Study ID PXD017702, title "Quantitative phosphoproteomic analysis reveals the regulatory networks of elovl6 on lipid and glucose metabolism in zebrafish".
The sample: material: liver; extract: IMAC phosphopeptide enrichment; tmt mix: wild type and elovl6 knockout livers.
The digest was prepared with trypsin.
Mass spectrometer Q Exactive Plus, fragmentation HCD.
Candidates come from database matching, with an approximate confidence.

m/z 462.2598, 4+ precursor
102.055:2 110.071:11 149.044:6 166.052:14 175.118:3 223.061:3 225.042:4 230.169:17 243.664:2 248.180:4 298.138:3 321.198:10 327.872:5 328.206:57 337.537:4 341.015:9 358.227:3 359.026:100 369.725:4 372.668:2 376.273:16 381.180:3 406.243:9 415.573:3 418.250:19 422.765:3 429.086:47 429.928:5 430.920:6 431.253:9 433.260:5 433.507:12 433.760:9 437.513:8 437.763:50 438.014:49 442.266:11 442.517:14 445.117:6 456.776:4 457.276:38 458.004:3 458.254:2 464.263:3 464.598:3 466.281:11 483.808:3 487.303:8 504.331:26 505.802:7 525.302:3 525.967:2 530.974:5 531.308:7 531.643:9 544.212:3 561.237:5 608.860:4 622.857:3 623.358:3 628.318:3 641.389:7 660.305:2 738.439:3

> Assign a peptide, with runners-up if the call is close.
(+229.16)-QEK(+229.16)S(+79.97)PPHQK(+229.16)
Match probability: 0.99

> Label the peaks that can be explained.
y1 (376.273), y2 (504.331), y3 (641.389), y3^2+ (321.198), y4 (738.439), y4^2+ (369.725), y5^2+ (418.250), b1 (358.227), b3^2+ (422.765), y2-NH3 (487.303), b4-H3PO4^2+ (457.276), b5-H3PO4^2+ (505.802), b7-H3PO4^2+ (622.857), precursor-H3PO4^4+ (437.763), precursor-NH3^4+ (458.004), imm E (102.055), imm H (110.071), tag ion (230.169), precursor-H3PO4^4+ 13C (438.014), precursor-NH3^4+ 13C (458.254), b7-H3PO4^2+ 13C (623.358)

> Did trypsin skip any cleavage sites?
1, on the C-terminal side of K3.

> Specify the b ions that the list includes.
b1 and b3.

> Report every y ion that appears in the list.
y1, y2, y3, y4 and y5.